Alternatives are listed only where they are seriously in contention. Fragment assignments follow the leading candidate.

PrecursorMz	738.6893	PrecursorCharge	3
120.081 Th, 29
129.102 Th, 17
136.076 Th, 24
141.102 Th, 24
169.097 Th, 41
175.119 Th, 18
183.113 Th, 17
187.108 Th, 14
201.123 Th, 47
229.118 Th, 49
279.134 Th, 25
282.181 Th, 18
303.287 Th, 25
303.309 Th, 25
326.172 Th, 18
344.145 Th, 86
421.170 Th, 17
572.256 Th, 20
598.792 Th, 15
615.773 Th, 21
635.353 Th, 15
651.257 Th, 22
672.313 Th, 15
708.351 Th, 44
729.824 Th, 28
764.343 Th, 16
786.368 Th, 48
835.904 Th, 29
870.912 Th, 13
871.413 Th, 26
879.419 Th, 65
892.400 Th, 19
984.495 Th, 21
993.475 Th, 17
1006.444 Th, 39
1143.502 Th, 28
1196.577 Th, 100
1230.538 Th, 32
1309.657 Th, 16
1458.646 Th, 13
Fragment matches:
y1 175.119
y3 421.170
y5 651.257
y6 764.343
y7 892.400
y8 1006.444
y9 1143.502
y9(2+) 572.256
y10 1230.538
y10(2+) 615.773
y11(2+) 672.313
y12 1458.646
y12(2+) 729.824
y13(2+) 786.368
y14(2+) 835.904
y15(2+) 879.419
y17(2+) 993.475
b2 229.118
b3 344.145
y15-17(2+) 870.912
a2 201.123
internal-SV-18 169.097
internal-SV 187.108
y15-17(2+) 13C 871.413
Proposed sequence: LDDLSVLDLSHNQLTEC[+45.9877]PR (very strong)
Molecular formula: C92H152N26O33S2
Monoisotopic mass: 2213.0457 Da
Precursor error: +0.2 ppm
Share of listed intensity explained: 63%
Backbone bonds with an ion: 15 of 18
Protein: Protein flightless-1 homolog (Flii, Q9JJ28)

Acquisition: Organism of origin: Mus musculus. Anti-FLAG M2 co-immunoprecipitation from nuclear extracts of Tbl1x-3xFlag trophoblast stem cells; on-bead trypsin/LysC digestion; nano RSLC coupled to Orbitrap Fusion Lumos or Q Exactive HF. Digestion: trypsin. The technique used to fragment the peptides was HCD.